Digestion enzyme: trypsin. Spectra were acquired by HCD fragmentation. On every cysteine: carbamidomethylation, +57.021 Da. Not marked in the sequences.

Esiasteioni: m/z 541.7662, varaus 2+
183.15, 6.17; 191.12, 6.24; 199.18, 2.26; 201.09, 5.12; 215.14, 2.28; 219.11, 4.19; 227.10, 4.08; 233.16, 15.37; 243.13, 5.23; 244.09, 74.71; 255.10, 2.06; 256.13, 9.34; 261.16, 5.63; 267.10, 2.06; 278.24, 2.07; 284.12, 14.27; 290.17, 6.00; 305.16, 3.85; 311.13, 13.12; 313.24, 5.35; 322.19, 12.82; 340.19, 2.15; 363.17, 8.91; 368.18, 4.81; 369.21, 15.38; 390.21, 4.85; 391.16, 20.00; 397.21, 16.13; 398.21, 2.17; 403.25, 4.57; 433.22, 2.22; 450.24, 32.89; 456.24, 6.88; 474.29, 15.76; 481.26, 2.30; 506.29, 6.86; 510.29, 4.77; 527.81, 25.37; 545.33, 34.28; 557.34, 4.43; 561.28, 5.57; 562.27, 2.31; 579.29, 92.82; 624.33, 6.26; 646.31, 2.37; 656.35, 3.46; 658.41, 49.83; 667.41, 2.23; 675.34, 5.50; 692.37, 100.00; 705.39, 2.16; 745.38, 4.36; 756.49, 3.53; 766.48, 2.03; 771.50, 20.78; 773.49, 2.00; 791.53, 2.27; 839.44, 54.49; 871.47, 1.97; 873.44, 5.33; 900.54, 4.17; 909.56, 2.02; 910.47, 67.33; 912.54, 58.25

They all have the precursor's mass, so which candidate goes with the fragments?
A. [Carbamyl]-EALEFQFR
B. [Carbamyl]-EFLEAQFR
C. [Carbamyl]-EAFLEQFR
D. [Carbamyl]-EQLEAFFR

Option C: [Carbamyl]-EAFLEQFR.

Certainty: 99%
Fragment assignments:
  191.12 int(AF-CO)
  215.14 int(LE-CO)
  219.11 int(AF)
  233.16 int(FL-CO)
  243.13 int(LE)
  244.09 b2
  261.16 int(FL)
  305.16 y2-NH3
  322.19 y2
  363.17 a3
  391.16 b3
  433.22 y3-NH3
  450.24 y3
  561.28 y4-H2O
  562.27 y4-NH3
  579.29 y4
  675.34 y5-NH3
  692.37 y5
  839.44 y6
  910.47 y7